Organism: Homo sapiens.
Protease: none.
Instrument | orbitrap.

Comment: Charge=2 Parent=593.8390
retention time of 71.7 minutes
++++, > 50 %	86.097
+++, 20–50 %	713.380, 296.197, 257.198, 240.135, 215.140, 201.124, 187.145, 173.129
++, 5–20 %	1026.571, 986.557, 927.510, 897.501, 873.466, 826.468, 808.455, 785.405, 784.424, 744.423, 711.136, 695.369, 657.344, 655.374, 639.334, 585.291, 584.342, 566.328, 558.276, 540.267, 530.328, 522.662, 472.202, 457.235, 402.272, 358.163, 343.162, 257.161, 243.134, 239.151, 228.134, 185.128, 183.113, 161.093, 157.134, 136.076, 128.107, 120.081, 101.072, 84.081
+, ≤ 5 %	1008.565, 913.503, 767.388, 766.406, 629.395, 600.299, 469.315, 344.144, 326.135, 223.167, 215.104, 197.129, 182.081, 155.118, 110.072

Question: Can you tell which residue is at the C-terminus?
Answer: Alanine (A).

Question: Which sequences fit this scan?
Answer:
#1 VTIEDVQKLAA (almost certain, 99%)

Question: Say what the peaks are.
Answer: L/I immonium at 86.097 | b2 at 201.124 | a2 at 173.129 | internal TI-28 at 187.145 | internal TI at 215.140 | b3-18 at 296.197 | y2 at 161.093 | y4 at 402.272 | K-17 immonium at 84.081 | y8 at 873.466 | internal IE at 243.134 | internal QK at 257.161 | internal IED at 358.163 | y7 at 744.423 | b2-18 at 183.113 | internal DVQ at 343.162 | internal EDVQ at 472.202 | b5 at 558.276 | b9 at 1026.571 | b7 at 785.405 | y9 at 986.557 | b6-18 at 639.334 | internal LA-28 at 157.134 | internal LA at 185.128 | b5-18 at 540.267 | internal VQ at 228.134 | Q immonium at 101.072 | y5 at 530.328 | b6 at 657.344 | internal EDV at 344.144 | b8 at 913.503 | internal EDV-18 at 326.135 | y6 at 629.395 | internal DV at 215.104 | b7-18 at 767.388 | internal TI-18 at 197.129 | internal VQKL at 469.315 | b9-18 at 1008.565

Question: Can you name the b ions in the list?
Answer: b2, b5, b6, b7, b8 and b9.

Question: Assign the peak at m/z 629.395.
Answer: Identity of m/z 629.395: y6 - the last 6 residues (VQKLAA), charge 1+.

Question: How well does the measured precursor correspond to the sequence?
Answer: The theoretical m/z is 593.8375, which gives an error of +2.5 ppm.

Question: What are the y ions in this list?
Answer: y2, y4, y5, y6, y7, y8 and y9.